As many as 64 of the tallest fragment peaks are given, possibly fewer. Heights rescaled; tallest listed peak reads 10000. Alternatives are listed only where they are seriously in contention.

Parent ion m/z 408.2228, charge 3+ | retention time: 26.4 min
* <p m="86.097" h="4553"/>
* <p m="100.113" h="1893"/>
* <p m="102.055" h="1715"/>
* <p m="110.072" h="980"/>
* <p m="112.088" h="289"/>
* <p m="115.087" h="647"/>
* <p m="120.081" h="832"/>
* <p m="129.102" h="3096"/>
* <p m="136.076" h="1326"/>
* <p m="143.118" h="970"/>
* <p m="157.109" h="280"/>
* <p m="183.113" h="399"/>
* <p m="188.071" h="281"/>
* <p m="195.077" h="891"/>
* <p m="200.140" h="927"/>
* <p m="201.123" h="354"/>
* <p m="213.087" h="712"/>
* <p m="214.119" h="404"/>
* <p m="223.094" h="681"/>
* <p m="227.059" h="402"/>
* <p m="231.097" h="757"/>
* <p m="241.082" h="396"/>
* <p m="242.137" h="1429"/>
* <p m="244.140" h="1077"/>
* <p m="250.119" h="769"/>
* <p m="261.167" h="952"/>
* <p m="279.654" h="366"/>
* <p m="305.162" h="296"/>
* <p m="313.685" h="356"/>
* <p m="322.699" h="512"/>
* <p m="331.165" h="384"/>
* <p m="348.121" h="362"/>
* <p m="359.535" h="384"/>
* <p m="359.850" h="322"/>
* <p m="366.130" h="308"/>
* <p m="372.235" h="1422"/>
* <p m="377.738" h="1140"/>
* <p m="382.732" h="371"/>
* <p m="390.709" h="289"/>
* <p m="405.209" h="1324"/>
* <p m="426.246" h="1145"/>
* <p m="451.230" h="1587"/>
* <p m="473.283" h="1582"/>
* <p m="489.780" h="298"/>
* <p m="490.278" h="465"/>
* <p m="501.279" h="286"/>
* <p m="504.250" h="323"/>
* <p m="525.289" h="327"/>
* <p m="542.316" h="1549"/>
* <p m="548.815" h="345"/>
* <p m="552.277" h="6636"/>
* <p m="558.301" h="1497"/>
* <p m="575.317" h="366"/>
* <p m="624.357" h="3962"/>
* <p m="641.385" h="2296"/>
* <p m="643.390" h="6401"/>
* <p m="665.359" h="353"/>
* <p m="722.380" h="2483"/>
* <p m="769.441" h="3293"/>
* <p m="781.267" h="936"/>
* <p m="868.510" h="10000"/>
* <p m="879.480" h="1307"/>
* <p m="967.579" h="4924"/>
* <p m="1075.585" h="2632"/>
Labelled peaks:
451.230  y3 +ERF
552.277  y4 +T
665.359  y5 +L
722.380  y6 +G
244.140  b2 +RS
372.235  b3 +K
501.279  b4 +E
558.301  b5 +G
279.654  b5^2
305.162  y2-17
242.137  b4-18^2
473.283  a4
86.097  immonium L/I
102.055  immonium E
112.088  immonium R-17
120.081  immonium F
Sequence: RSKEGLTERF 0.99
Formula: C52H87N17O17
Theoretical neutral mass: 1221.6466 Da
Precursor error: -0.0 ppm
Share of listed intensity explained: 29%
Bond coverage: 6 of 9
Taxon: Homo sapiens
Measured neutral mass: 1221.647 Da
Residues whose order the peaks leave open: R1-S2, E8-F10

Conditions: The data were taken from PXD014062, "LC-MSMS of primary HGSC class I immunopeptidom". The sample was obtained from Homo sapiens. Experimental condition: material: ovarian tumor tissue; clinical group: high-grade serous ovarian carcinoma; extract: MHC class I immunoprecipitated peptides (W6/32). A protease was not used on the sample before the peptides were measured. The instrument was Q Exactive HF.